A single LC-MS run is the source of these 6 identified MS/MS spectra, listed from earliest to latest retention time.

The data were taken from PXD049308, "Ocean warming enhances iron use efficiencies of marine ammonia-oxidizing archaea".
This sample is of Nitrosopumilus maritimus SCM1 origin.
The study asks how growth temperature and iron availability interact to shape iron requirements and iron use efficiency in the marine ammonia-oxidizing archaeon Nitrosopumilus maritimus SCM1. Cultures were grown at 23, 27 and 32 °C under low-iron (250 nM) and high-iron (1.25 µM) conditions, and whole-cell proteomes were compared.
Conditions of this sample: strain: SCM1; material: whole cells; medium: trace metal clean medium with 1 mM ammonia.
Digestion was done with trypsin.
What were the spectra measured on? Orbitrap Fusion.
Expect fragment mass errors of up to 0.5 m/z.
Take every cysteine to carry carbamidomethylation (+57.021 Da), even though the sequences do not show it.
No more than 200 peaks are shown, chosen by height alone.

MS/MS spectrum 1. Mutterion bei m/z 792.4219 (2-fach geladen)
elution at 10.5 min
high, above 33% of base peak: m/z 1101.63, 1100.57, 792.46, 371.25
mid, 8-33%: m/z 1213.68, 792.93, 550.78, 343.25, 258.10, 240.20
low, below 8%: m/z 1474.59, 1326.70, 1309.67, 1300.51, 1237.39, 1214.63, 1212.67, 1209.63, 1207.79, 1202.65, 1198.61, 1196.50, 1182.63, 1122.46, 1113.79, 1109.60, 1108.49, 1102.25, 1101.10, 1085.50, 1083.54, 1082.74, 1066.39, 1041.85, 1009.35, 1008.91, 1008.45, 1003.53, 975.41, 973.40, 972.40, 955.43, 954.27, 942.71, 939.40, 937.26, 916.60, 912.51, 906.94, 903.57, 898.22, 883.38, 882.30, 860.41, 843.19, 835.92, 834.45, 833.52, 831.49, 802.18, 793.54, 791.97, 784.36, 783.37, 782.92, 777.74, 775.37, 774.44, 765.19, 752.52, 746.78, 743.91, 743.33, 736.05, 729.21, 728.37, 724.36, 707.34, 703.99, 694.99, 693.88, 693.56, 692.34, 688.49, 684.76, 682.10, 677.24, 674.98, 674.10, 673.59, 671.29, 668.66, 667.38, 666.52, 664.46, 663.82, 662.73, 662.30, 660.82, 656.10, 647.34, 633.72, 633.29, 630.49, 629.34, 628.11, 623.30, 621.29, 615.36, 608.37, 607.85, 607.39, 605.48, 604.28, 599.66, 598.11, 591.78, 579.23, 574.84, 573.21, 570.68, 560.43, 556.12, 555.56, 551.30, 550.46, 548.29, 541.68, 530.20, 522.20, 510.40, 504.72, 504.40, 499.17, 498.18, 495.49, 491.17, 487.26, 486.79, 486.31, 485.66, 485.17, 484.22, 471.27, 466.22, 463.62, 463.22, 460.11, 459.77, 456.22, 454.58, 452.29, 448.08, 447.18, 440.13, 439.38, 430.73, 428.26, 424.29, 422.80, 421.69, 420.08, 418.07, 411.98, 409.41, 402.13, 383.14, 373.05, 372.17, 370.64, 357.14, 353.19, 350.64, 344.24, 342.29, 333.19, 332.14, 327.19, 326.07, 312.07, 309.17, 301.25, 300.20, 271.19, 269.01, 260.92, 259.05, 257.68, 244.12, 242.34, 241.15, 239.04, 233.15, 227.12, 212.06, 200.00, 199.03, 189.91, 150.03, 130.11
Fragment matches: 372.17 (y3), 688.49 (y5), 1003.53 (y8), 1100.57 (y9), 550.78 (y9^2), 1213.68 (y10), 258.10 (b3), 371.25 (b4), 484.22 (b5), 671.29 (y5-17), 784.36 (y6-18), 1083.54 (y9-17), 240.20 (b3-18), 353.19 (b4-18), 343.25 (a4), 456.22 (a5), 783.37 (precursor-18^2), 373.05 (y3 M+1), 485.17 (b5 M+1), 1214.63 (y10 M+1)
Putative IDs:
#1 GSIIIPSNNCRPQK | 0.99
Modified residues: only the fixed ones

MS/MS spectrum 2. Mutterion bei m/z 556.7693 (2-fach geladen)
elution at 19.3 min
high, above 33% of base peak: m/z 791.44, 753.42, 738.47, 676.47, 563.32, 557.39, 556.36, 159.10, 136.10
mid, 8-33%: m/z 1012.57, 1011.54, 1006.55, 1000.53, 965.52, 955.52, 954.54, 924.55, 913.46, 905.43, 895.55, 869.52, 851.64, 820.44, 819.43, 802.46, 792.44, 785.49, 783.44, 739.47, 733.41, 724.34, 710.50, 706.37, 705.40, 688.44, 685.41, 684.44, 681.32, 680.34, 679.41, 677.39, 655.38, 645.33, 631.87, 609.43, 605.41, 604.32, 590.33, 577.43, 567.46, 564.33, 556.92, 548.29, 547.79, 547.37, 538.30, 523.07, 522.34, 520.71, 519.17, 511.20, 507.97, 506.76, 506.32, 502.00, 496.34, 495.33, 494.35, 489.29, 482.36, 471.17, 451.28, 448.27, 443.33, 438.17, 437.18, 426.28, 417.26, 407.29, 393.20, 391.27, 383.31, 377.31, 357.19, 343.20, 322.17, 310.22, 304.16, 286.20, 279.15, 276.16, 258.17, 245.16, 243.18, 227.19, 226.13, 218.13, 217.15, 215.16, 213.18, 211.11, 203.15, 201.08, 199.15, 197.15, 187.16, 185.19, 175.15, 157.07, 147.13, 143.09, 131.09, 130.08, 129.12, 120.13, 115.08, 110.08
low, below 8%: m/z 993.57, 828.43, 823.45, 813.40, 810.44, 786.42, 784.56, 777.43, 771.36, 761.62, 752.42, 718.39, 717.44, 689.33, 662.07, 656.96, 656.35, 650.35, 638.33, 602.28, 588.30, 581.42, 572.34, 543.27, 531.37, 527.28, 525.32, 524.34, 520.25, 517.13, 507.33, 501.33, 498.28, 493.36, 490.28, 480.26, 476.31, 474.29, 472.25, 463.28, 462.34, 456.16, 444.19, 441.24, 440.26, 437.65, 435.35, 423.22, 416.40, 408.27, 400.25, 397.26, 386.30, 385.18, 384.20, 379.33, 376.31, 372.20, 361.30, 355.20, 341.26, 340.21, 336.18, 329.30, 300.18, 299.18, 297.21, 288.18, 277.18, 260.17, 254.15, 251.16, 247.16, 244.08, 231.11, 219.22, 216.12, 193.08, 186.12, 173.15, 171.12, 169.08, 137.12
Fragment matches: 147.13 (y1), 276.16 (y2), 407.29 (y3), 506.32 (y4), 563.32 (y5), 676.47 (y6), 791.44 (y7), 954.54 (y8), 1011.54 (y9), 159.10 (b2), 322.17 (b3), 437.18 (b4), 129.12 (y1-18), 258.17 (y2-18), 489.29 (y4-17), 304.16 (b3-18), 819.43 (b8-18), 547.79 (precursor-18^2), 136.10 (Imm-Y), 408.27 (y3 M+1), 564.33 (y5 M+1), 677.39 (y6 M+1), 792.44 (y7 M+1), 820.44 (b8-18 M+1), 1012.57 (y9 M+1)
Putative IDs:
#1 TGYDIGVMEK | 0.99
Modified residues: none

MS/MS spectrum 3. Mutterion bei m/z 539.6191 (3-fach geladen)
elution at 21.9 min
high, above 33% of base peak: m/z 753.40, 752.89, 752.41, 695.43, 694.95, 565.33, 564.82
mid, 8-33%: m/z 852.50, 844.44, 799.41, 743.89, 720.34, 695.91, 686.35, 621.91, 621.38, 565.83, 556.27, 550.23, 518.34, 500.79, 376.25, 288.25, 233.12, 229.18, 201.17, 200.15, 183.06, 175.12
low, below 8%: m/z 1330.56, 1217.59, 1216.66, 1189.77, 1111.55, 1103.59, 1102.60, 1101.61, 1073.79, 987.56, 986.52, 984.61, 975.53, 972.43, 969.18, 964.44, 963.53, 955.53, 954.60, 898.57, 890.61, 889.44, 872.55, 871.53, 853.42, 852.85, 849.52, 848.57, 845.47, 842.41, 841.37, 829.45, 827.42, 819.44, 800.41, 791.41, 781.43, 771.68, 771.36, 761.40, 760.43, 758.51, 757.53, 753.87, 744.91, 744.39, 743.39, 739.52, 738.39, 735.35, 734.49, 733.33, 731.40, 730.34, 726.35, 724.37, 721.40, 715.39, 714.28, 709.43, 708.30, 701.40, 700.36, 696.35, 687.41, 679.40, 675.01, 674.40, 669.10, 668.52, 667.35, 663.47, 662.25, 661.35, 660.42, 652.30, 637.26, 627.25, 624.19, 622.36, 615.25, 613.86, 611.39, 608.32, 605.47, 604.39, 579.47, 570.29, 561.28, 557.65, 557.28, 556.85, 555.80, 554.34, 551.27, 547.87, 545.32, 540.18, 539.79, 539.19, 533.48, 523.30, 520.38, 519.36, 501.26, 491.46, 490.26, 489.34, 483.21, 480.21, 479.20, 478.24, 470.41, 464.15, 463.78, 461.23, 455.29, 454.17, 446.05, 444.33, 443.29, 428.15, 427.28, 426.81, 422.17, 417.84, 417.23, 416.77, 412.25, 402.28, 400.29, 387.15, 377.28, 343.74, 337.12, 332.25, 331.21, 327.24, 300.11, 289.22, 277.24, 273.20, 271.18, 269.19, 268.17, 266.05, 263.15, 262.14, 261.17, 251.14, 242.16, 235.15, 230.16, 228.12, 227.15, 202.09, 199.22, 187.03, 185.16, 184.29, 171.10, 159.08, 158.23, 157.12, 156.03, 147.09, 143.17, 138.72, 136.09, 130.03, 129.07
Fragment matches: 175.12 (y1), 288.25 (y2), 518.34 (y4), 844.44 (y7), 500.79 (y8^2), 564.82 (y9^2), 621.38 (y10^2), 694.95 (y11^2), 752.41 (y12^2), 229.18 (b2), 376.25 (b3), 489.34 (b4), 550.23 (b9^2), 157.12 (y1-18), 271.18 (y2-17), 400.29 (y3-17), 852.50 (b7-18), 201.17 (a2), 377.28 (b3 M+1), 490.26 (b4 M+1), 519.36 (y4 M+1), 845.47 (y7 M+1)
Putative IDs:
#1 IDFIQRPNDTEIR | 0.99
Modified residues: none

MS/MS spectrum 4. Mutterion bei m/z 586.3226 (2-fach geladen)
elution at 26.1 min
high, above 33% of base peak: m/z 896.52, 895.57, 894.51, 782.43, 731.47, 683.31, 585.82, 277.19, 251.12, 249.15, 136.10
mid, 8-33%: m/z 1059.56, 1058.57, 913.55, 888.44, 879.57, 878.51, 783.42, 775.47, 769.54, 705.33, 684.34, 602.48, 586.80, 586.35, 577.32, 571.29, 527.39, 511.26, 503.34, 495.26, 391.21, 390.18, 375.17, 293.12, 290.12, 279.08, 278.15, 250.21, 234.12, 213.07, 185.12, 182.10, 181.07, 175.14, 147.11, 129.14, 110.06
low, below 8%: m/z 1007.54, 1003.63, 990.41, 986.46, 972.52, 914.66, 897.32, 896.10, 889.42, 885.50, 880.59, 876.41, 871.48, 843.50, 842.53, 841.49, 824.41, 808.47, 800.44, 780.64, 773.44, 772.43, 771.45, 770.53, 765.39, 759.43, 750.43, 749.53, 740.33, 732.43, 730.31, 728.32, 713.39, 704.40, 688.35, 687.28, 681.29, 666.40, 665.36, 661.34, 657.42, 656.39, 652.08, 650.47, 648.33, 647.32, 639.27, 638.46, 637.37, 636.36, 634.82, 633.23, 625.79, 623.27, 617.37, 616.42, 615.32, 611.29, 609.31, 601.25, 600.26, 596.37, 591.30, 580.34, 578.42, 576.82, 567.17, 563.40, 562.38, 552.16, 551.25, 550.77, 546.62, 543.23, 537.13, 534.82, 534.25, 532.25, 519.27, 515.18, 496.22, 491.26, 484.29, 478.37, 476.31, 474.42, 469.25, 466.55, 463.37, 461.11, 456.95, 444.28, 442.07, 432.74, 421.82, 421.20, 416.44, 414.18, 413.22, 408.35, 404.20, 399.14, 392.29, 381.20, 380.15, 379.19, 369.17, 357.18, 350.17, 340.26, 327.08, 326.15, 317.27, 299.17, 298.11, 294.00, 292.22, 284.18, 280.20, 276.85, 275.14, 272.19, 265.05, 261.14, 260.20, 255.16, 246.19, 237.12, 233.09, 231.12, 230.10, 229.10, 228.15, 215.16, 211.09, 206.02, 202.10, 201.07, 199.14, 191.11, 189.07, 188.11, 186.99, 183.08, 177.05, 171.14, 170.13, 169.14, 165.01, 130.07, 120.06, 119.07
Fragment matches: 147.11 (y1), 495.26 (y4), 683.31 (y6), 782.43 (y7), 895.57 (y8), 1058.57 (y9), 277.19 (b2), 878.51 (b8), 129.14 (y1-18), 665.36 (y6-18), 1007.54 (b9-18), 249.15 (a2), 390.18 (b3 or y3-18), 577.32 (precursor-18^2), 120.06 (Imm-F), 136.10 (Imm-Y), 496.22 (y4 M+1), 684.34 (y6 M+1), 783.42 (y7 M+1), 1059.56 (y9 M+1)
Putative IDs:
#1 IYLVSTSNFK | 0.99
Modified residues: none

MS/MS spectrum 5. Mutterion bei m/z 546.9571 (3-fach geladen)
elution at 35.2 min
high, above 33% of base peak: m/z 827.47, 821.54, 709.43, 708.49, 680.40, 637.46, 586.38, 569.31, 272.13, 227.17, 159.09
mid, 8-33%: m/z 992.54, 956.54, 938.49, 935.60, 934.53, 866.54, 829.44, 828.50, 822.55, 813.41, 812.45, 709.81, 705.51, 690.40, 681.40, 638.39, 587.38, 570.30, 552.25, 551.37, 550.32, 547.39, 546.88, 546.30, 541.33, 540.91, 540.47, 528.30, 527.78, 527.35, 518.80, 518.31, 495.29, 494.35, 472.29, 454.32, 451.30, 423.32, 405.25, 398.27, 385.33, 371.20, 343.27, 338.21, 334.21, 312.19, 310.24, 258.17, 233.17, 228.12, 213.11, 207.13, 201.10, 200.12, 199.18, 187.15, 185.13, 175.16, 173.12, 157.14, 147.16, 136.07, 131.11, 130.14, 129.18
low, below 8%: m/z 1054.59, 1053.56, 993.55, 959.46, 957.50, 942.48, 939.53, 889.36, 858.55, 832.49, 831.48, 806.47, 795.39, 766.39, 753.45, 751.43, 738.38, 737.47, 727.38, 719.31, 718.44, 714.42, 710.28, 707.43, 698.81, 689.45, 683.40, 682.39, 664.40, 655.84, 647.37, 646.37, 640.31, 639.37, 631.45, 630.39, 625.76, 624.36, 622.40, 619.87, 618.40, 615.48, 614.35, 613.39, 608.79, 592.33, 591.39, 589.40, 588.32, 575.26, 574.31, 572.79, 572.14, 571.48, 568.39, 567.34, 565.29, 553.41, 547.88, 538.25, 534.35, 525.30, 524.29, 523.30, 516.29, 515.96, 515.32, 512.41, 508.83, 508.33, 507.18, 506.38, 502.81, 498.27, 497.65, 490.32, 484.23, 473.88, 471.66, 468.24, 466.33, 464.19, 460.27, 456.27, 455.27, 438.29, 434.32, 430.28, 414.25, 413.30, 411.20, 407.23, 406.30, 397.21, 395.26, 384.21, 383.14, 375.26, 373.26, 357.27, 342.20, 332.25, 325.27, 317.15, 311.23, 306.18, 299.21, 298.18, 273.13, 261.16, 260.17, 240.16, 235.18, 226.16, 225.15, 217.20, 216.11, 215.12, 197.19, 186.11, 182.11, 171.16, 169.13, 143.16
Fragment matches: 147.16 (y1), 310.24 (y2), 423.32 (y3), 494.35 (y4), 680.40 (y5), 827.47 (y6), 956.54 (y7), 1053.56 (y8), 527.35 (y8^2), 258.17 (b2), 371.20 (b3), 472.29 (b4), 586.38 (b5), 683.40 (b6), 812.45 (b7), 129.18 (y1-18), 405.25 (y3-18), 454.32 (b4-18), 569.31 (b5-17), 343.27 (a3), 136.07 (Imm-Y), 159.09 (Imm-W), 495.29 (y4 M+1), 570.30 (b5-17 M+1), 587.38 (b5 M+1), 681.40 (y5 M+1), 813.41 (b7 M+1), 828.50 (y6 M+1), 957.50 (y7 M+1)
Putative IDs:
#1 KELTNPEFWALYK | 0.99
Modified residues: none

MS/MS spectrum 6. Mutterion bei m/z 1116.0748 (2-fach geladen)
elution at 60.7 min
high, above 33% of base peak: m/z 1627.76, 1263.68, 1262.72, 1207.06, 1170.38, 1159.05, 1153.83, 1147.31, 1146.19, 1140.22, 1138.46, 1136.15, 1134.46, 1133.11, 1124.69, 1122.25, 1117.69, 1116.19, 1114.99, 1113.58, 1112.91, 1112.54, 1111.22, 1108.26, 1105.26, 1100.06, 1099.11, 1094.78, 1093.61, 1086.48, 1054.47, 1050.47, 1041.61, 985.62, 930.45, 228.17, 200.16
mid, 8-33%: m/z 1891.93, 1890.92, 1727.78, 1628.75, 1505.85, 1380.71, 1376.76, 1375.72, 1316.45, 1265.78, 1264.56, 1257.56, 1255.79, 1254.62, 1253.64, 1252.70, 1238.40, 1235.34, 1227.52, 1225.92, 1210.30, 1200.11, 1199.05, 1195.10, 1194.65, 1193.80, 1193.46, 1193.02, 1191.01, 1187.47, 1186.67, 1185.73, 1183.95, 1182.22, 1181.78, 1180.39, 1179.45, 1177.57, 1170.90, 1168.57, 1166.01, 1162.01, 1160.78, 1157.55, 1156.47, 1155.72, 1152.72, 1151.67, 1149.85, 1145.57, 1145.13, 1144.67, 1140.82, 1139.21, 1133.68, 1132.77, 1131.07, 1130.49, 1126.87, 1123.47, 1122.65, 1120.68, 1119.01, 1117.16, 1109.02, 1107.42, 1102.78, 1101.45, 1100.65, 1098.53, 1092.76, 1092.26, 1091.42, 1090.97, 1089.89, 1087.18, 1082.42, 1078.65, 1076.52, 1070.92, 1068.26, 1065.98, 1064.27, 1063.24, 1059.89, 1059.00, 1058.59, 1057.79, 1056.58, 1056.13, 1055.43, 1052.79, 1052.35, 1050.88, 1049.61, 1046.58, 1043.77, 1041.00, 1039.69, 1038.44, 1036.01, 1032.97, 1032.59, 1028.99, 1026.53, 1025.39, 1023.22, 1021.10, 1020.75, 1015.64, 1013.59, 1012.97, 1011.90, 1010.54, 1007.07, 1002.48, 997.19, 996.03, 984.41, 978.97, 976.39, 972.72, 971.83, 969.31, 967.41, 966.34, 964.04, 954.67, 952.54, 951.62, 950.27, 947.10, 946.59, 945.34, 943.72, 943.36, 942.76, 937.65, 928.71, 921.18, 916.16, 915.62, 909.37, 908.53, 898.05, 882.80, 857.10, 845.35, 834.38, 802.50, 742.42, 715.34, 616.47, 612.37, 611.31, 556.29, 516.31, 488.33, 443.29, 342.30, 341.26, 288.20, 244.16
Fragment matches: 616.47 (y5), 802.50 (y6), 915.62 (y7), 1046.58 (y8), 1133.68 (y9), 1262.72 (y10), 1375.72 (y11), 1890.92 (y16), 228.17 (b2), 341.26 (b3), 1098.53 (b10), 952.54 (b9-17), 1168.57 (b11-17), 200.16 (a2), 1376.76 (y11 M+1)
Putative IDs:
#1 NLIGTNNEIESMLWNELLK | 0.90
Modified residues: none